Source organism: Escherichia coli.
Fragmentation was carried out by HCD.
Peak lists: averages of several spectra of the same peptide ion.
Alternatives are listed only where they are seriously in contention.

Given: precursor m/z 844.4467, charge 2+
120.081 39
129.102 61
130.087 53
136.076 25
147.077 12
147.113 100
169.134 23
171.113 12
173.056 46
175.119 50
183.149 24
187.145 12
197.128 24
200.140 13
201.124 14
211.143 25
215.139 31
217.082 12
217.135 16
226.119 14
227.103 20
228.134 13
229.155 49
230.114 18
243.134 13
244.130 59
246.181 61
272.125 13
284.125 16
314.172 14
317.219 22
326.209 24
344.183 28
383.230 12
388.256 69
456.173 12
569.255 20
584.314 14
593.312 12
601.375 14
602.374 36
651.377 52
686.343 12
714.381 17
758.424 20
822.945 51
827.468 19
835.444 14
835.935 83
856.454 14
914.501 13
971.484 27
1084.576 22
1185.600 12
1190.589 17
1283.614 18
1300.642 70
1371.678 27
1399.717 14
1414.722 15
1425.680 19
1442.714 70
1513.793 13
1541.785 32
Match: (+43.01)-EVDSIIRDLTDAAVK
How sure: 0.99
Molecular formula: C71H122N20O27
Monoisotopic mass: 1686.8788 Da
Matched intensity: 66%
Protein match: ATP-dependent protease ATPase subunit HslU (hslU, P0A6H5)
Taxon: Escherichia coli
Peak assignments: 147.113 is y1 | 835.935 is prec-NH3^2 | 1300.642 is b11 | 1442.714 is b13 | 388.256 is y4 | 129.102 is y1-H2O | 246.181 is y2 | 244.130 is a2 | 130.087 is y1-NH3 | 651.377 is y12^2 | 229.155 is y2-NH3 | 173.056 is b1 | 1541.785 is b14 | 215.139 is internal LT | 971.484 is b8 | 1371.678 is b12 | 197.128 is internal LT-H2O | 317.219 is y3 | 1084.576 is b9 | 758.424 is y14^2 | 569.255 is b5-H2O | 1425.680 is b13-NH3 | 1283.614 is b11-NH3 | 1414.722 is a13 | 201.124 is internal SI | 856.454 is b7 | 835.444 is prec-H2O^2 | 272.125 is b2 | 1513.793 is a14 | 456.173 is b4-H2O | 187.145 is internal LT-CO | 217.082 is internal TD | 171.113 is internal AV | 593.312 is b10^2 | 686.343 is b12^2